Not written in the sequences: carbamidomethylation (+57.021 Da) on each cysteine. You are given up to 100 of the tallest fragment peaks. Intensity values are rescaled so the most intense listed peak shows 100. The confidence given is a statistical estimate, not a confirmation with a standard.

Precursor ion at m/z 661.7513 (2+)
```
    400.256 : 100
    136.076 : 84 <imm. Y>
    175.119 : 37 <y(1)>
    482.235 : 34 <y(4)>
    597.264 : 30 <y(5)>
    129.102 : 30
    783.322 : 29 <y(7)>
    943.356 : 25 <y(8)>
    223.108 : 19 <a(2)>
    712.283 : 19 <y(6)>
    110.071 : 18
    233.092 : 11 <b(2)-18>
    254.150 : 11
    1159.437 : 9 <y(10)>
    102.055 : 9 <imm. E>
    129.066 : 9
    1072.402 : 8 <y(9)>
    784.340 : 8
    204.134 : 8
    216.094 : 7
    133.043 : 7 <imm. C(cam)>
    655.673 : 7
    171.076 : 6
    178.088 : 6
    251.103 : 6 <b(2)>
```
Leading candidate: YSECADDGSYR (99%)
PTMs: only the fixed ones
Formula: C53H75N15O23S
Calculated mass: 1321.4881 Da
Mass error: -0.0 ppm
Intensity explained: 61%
Cleavages seen: 8 of 10
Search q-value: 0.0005
Species: Dreissena polymorpha

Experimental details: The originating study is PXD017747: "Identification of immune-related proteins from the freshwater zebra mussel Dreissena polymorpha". The sample material stems from Dreissena polymorpha. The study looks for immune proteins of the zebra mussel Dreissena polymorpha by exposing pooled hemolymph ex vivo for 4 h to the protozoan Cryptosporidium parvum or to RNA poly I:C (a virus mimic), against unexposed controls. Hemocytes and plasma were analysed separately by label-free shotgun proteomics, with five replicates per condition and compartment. The digest was prepared with trypsin. For these measurements the instrument was Q Exactive HF.